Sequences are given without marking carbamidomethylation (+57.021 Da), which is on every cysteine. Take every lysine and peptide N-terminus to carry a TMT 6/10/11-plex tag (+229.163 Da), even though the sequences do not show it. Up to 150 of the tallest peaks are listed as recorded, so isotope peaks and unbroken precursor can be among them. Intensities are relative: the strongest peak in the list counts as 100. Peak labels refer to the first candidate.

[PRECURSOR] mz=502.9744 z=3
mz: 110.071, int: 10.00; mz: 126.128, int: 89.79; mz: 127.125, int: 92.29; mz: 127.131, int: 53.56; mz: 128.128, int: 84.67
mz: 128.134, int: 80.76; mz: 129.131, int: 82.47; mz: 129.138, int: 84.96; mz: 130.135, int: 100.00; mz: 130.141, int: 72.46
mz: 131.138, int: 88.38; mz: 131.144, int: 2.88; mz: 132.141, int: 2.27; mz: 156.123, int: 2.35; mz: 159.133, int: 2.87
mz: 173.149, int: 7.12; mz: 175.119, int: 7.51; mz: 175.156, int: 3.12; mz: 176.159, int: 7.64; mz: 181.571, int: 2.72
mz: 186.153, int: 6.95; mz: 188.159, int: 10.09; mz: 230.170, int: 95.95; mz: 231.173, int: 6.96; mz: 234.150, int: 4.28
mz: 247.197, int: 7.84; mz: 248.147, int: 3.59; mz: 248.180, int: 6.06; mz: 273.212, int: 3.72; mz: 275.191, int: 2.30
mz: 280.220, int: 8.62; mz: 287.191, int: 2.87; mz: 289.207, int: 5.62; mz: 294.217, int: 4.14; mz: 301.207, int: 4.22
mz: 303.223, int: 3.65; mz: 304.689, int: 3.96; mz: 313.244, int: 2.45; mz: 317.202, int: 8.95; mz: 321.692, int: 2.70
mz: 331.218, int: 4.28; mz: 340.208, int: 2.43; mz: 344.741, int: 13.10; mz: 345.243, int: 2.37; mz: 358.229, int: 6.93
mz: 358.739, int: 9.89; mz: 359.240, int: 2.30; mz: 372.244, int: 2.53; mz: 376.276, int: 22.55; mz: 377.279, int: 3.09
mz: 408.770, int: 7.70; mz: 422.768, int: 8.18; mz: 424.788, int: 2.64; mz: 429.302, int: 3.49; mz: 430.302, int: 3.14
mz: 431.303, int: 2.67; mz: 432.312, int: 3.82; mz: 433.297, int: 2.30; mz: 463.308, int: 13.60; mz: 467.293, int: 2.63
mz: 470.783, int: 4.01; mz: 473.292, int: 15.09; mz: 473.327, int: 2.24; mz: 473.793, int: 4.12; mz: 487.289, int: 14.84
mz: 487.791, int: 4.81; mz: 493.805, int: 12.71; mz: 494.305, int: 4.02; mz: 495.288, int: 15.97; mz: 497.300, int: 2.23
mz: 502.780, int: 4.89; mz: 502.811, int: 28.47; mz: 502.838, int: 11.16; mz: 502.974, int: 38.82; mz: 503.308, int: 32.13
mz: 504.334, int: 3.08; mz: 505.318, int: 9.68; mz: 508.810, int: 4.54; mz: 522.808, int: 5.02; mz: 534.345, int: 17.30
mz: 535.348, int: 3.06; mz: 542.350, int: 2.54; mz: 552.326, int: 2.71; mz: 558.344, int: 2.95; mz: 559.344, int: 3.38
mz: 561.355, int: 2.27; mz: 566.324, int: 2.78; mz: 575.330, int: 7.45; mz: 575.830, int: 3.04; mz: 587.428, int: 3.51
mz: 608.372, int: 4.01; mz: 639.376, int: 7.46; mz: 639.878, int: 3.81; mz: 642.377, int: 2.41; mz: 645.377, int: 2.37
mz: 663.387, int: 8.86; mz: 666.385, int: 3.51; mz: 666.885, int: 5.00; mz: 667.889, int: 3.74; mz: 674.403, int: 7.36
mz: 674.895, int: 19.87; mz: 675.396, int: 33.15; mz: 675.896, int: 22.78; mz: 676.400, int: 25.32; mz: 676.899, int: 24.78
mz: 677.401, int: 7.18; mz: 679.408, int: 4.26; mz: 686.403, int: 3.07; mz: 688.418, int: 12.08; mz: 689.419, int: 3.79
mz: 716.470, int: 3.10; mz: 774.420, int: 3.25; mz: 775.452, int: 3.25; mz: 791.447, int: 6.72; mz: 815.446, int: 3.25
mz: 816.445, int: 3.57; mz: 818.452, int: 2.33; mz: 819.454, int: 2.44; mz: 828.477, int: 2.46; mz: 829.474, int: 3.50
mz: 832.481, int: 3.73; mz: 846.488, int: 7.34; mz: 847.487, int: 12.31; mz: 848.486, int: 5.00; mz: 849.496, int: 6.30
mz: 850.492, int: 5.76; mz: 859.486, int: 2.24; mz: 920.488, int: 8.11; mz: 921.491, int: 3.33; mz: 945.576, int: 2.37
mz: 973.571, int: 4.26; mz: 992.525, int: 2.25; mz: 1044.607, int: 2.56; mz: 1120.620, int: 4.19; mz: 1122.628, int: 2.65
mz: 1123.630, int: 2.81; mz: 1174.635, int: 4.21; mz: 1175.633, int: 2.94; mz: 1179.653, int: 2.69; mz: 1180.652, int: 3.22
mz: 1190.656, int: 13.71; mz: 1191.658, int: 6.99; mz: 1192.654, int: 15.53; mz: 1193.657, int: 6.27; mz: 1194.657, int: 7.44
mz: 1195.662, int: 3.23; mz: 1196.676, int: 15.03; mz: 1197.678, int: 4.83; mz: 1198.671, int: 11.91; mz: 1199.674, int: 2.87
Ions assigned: reporter at 126.128, reporter at 127.125, reporter at 127.131, reporter at 128.128, reporter at 128.134, reporter at 129.131, reporter at 129.138, reporter at 130.135, reporter at 130.141, reporter at 131.138, reporter at 131.144, reporter isotope at 132.141, cleaved tag at 230.170, cleaved tag isotope at 231.173, b1++ at 294.217, b2++ at 358.739, b2++ isotope at 359.240, y1 at 376.276, y1 isotope at 377.279, b3++ at 422.768, y2 at 463.308, b4++ at 487.289, b4++ isotope at 487.791, precursor-NH3+++ at 497.300, precursor+++ at 502.974, precursor+++ isotope at 503.308, b5++ at 522.808, y3 at 534.345, y3 isotope at 535.348, b6++ at 566.324, b1 at 587.428, y4-H2O at 645.377, y4 at 663.387, b2 at 716.470, y5-NH3 at 774.420, y5 at 791.447, y6 at 920.488, y6 isotope at 921.491, a4 at 945.576, b4 at 973.571, b5 at 1044.607
Candidate: KEQEASK
ID confidence: 99%
Molecular formula: C57[13C]12H118N13[15N]3O20 | Mass error: -0.5 ppm | Backbone bonds with an ion: 6 of 6 | Neutral mass: 1505.901 Da

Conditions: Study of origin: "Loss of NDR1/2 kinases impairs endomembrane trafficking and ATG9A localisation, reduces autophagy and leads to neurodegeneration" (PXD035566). Source species: Mus musculus. Experimental condition: strain: C57BL/6J background; material: hippocampus; time: postnatal day 20; extract: total proteome (phospho-enrichment flow-through), high-pH reversed-phase fraction; tmt mix: 5 control and 5 Ndr1/2 double knockout hippocampi; fraction: high-pH fraction 4. Protease for the digest: trypsin. Setup: Orbitrap Eclipse, HCD.